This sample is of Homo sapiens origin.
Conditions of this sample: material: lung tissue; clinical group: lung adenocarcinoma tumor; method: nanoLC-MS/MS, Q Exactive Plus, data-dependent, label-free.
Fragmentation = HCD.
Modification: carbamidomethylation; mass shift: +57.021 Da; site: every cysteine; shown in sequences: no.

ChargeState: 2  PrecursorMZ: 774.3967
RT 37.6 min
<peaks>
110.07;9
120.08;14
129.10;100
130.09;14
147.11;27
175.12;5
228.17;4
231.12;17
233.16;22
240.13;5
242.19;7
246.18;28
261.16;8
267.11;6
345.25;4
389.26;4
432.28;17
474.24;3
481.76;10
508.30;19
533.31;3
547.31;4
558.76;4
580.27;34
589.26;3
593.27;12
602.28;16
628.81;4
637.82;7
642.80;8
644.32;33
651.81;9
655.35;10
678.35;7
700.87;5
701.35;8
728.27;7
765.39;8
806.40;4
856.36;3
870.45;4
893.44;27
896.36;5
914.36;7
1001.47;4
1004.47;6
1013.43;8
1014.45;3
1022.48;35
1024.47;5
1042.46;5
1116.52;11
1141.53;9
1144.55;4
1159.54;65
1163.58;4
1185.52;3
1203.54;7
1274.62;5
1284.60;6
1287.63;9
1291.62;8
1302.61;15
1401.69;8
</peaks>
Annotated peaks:
110.07: immonium H
120.08: immonium F
129.10: y1-H2O
130.09: y1-NH3
147.11: y1
228.17: y2-H2O
233.16: a2
242.19: internal LK
246.18: y2
261.16: b2
267.11: internal HE
345.25: y3
389.26: b3
432.28: y4
508.30: b4-H2O
547.31: y5
558.76: b9(2+)
580.27: y10(2+)
593.27: b10-H2O(2+)
602.28: b10(2+)
642.80: b11-H2O(2+)
644.32: y11(2+)
651.81: b11(2+)
655.35: b5
678.35: y6
700.87: y12(2+)
701.35: b12(2+)
765.39: prec-H2O(2+)
806.40: y7
870.45: b7
893.44: y8
1004.47: y9-H2O
1022.48: y9
1116.52: b9
1141.53: y10-H2O
1159.54: y10
1203.54: b10
1274.62: a11
1284.60: b11-H2O
1287.63: y11
1302.61: b11
1401.69: b12
Putative peptide: FLKHESQMDSVVK [very high]
Modified residues: none
Theoretical neutral mass: 1546.7814 Da
Share of listed intensity explained: 84%
Backbone bonds with an ion: 12 of 12
Protein match: Receptor expression-enhancing protein 5 (REEP5, Q00765)
Location: 145-157
Neutral mass: 1546.779 Da